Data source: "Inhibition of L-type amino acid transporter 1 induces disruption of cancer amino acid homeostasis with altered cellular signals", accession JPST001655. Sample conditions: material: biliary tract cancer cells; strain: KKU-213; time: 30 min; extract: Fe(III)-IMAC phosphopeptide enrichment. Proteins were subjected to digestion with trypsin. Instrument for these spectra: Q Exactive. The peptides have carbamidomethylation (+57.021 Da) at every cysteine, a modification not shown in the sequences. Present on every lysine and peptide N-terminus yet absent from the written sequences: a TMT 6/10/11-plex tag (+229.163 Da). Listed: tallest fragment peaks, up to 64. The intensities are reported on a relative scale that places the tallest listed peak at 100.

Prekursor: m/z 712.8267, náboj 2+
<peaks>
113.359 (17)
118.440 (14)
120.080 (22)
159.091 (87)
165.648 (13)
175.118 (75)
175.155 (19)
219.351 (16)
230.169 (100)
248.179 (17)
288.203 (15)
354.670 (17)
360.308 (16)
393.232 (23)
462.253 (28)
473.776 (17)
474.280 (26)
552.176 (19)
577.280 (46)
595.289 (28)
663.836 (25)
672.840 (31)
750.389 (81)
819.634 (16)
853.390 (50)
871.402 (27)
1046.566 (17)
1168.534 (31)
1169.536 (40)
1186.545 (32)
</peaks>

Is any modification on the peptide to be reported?
Yes, the peptide is modified: phosphorylation on S2.

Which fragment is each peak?
- y1, 175.118
- y2, 288.203
- y3, 474.280
- y5, 750.389
- b1, 393.232
- b2-H3PO4, 462.253
- b3-H3PO4, 577.280
- b5-H3PO4, 853.390
- p-H3PO4++, 663.836
- imm(F), 120.080
- imm(W), 159.091
- intact tag, 230.169

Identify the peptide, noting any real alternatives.
YS(ph)DFEWLR
Confidence in the match: 99%